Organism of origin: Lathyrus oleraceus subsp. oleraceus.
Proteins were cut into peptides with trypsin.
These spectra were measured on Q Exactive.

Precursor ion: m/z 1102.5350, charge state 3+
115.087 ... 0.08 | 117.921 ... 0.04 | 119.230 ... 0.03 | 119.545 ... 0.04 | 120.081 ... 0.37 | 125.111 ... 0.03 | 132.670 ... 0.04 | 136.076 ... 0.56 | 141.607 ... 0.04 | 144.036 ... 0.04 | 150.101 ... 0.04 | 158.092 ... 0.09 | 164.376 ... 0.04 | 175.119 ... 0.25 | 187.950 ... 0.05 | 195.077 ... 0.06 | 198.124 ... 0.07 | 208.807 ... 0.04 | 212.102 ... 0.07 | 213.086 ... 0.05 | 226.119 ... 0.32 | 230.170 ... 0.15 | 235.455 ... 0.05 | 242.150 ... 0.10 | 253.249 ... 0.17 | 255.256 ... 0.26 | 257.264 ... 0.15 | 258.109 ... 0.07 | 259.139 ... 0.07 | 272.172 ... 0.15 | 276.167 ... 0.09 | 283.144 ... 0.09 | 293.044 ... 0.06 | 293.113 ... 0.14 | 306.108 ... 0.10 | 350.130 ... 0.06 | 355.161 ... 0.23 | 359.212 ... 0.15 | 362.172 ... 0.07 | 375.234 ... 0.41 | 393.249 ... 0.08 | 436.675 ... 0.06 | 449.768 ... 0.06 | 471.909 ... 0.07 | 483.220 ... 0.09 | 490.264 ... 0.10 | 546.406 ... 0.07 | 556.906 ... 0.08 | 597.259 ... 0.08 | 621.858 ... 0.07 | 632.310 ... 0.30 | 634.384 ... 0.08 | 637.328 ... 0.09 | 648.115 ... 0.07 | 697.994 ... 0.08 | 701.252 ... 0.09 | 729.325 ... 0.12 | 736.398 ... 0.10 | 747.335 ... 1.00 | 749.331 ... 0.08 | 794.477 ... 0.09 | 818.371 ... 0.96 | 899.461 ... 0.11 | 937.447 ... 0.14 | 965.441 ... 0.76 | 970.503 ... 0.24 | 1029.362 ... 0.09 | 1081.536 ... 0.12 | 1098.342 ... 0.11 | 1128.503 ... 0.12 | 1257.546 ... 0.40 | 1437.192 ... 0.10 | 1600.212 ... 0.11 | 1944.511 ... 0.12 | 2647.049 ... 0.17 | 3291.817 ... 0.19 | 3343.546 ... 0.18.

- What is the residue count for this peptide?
  26 amino acid residues.

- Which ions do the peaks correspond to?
  175.119 y1 +R; 276.167 y2 +T; 375.234 y3 +V; 490.264 y4 +D; 637.328 y5 +F; 736.398 y6 +V; 899.461 y7 +Y; 970.503 y8 +A; 359.212 b1 +[TMT6plex]-E; 632.310 b4 +SAD; 747.335 b5 +D; 818.371 b6 +A; 965.441 b7 +F; 1128.503 b8 +Y; 1257.546 b9 +E; 158.092 y1-NH3; 259.139 y2-NH3; 1081.536 y9-NH3; 729.325 b5-H2O; 937.447 a7; 198.124 int PQ-CO; 212.102 int NP; 226.119 int PQ; 242.150 int LQ; 258.109 int QE; 293.113 int YE; 355.161 int PQE; 362.172 int VFD; 483.220 int PQEQ; 120.081 F immonium; 136.076 Y immonium; 230.170 cleaved tag

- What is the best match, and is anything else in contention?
  [TMT6plex]-ESADDAFYELQNPQEQIQAYVFDVTR
ID confidence: near certain, 99%

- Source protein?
  Hypersensitive-induced response protein 4 (KIW84_013176, A0A9D5BJB3, Pisum sativum), residues 83 to 108.

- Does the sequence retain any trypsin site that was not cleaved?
  Zero missed sites.

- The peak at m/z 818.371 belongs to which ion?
  Peak at m/z 818.371, assigned b6: the first 6 residues (ESADDA), charge 1+.